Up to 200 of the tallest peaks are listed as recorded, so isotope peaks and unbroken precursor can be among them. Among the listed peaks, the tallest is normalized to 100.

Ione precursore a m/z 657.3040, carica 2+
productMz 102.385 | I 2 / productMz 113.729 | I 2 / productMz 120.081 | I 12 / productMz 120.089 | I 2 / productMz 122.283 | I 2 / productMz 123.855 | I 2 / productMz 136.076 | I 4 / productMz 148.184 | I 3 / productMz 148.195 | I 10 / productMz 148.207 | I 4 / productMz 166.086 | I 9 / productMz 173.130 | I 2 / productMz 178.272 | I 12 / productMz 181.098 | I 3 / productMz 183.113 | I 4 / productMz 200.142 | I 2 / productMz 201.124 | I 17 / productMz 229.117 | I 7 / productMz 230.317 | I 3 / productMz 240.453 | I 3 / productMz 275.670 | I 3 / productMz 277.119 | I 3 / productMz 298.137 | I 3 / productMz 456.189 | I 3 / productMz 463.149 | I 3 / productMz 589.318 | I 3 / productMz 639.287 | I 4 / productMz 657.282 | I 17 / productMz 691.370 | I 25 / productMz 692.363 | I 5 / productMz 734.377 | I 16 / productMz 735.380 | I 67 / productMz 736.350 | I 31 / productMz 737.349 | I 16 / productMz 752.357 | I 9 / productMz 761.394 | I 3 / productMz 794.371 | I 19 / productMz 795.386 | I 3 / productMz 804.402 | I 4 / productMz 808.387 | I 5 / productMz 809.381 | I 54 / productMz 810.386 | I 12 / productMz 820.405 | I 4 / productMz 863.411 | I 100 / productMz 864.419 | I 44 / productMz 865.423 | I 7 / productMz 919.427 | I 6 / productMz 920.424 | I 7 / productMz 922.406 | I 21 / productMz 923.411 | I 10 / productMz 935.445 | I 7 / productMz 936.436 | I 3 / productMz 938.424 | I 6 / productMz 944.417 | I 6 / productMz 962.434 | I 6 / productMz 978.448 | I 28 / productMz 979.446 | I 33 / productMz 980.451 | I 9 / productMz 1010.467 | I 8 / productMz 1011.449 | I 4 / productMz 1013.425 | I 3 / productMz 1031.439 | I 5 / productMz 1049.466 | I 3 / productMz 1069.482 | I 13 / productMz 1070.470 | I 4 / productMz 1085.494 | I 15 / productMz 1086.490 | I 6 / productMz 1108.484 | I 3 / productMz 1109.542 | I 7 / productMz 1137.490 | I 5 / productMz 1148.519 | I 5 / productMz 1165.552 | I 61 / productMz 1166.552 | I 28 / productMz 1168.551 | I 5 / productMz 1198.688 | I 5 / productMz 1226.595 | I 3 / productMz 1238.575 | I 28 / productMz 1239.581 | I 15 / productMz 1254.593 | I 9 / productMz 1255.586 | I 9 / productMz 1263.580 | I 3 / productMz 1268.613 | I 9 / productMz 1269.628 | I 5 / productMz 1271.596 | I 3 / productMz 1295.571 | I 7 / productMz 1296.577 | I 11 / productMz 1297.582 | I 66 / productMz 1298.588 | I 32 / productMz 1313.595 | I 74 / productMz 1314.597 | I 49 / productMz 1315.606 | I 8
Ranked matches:
* EVFEGREDSVF: near certain, 99%
Molecular formula: C58H84N14O21
Share of listed intensity explained: 57%
Bond coverage: 9 of 10
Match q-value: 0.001
Protein's organism: Homo sapiens
Observed mass: 1312.593 Da
Order not fixed by the main ion series: E7-D8
Peak annotations: 166.086 [y1]; 752.357 [y6]; 809.381 [y7]; 938.424 [y8]; 1085.494 [y9]; 736.350 [z6]; 922.406 [z8]; 1069.482 [z9]; 1168.551 [z10]; 229.117 [b2]; 962.434 [b8]; 1049.466 [b9]; 1148.519 [b10]; 735.380 [c6]; 979.446 [c8]; 1165.552 [c10]; 920.424 [y8-H2O]; 737.349 [z6+H]; 794.371 [z7+H]; 923.411 [z8+H]; 944.417 [b8-H2O]; 1031.439 [b9-H2O]; 734.377 [c6-H]; 863.411 [c7-H]; 978.448 [c8-H]; 201.124 [a2]; 277.119 [int FE]; 120.081 [imm F]; 810.386 [y7 iso1]; 864.419 [c7-H iso1]; 865.423 [c7-H iso2]; 980.451 [c8 iso1]; 1086.490 [y9 iso1]; 1166.552 [c10 iso1]

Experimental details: The specimen is from Homo sapiens. No protease was added before measurement. Fragmentation: EThcD; instrument: Orbitrap Fusion Lumos.